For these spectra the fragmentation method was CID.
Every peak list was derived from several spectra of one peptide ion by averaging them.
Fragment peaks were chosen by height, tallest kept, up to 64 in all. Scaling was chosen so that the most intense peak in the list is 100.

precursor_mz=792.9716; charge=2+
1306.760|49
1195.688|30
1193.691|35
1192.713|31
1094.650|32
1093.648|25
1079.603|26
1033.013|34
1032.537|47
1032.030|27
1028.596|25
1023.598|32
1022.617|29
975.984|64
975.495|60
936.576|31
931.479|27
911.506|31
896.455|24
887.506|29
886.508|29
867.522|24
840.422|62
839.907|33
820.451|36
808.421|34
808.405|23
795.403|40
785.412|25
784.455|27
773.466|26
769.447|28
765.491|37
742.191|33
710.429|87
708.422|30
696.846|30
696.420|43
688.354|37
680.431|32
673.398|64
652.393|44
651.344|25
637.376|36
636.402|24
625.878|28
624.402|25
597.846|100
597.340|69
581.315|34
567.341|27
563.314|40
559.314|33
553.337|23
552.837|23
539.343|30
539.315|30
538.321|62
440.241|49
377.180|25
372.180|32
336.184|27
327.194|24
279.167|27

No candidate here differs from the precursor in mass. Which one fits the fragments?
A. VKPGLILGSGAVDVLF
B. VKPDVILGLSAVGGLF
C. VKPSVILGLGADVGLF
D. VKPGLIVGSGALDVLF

Select B (VKPDVILGLSAVGGLF).

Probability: 99%
Fragment assignments:
y2 279.167
int. VGGL 327.194
y3 336.184
b4 440.241
b11-H2O^2+ 538.321
b5 539.315
y6 563.314
a6 624.402
b6 652.393
b15^2+ 710.429
b7 765.491
precursor-NH3^2+ 784.455
y9 820.451
b10 1022.617
y11-H2O 1028.596
b11 1093.648
b11 isotope 1094.650
b12 1192.713
b14 1306.760